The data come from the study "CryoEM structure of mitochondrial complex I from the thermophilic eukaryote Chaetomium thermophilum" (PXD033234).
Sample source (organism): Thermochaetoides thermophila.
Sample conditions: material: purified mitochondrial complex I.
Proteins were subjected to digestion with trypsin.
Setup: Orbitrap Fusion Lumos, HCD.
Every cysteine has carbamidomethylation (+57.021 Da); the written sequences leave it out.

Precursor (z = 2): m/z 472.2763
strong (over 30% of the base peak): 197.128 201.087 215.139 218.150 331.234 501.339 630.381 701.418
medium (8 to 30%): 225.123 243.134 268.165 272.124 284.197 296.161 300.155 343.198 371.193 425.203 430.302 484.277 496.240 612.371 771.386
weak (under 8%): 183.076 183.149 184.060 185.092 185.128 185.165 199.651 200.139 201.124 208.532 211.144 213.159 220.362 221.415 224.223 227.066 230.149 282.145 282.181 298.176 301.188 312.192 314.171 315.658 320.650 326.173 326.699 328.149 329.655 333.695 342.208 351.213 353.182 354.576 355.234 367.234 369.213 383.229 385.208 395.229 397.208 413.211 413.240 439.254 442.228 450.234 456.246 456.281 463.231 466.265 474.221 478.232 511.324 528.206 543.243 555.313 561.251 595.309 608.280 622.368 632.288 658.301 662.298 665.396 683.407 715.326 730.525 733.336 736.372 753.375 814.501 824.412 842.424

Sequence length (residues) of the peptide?
Length: 9 residues.

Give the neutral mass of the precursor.
That works out to 942.538 Da: (m/z − 1.00728) × 2.

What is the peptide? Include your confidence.
ELAEAVIAK 99%

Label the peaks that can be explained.
183.076 = internal AE-H2O, 185.128 = internal LA, 185.165 = internal VI-CO, 200.139 = y2-H2O+, 201.087 = internal AE, 201.124 = y2-NH3+, 213.159 = internal VI, 215.139 = a2+, 218.150 = y2+, 225.123 = b2-H2O+, 243.134 = b2+, 272.124 = internal AEA, 282.145 = internal EAV-H2O, 284.197 = internal AVI, 296.161 = b3-H2O+, 300.155 = internal EAV, 314.171 = b3+, 331.234 = y3+, 342.208 = y7-H2O++, 351.213 = y7++, 355.234 = internal AVIA, 371.193 = internal AEAV, 385.208 = internal LAEA, 413.240 = internal EAVI, 425.203 = b4-H2O+, 430.302 = y4+, 496.240 = b5-H2O+, 501.339 = y5+, 595.309 = b6-H2O+, 612.371 = y6-H2O+, 630.381 = y6+, 683.407 = y7-H2O+, 701.418 = y7+, 814.501 = y8+

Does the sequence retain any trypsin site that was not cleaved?
Zero missed sites.

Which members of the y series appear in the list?
y2, y3, y4, y5, y6, y7 and y8.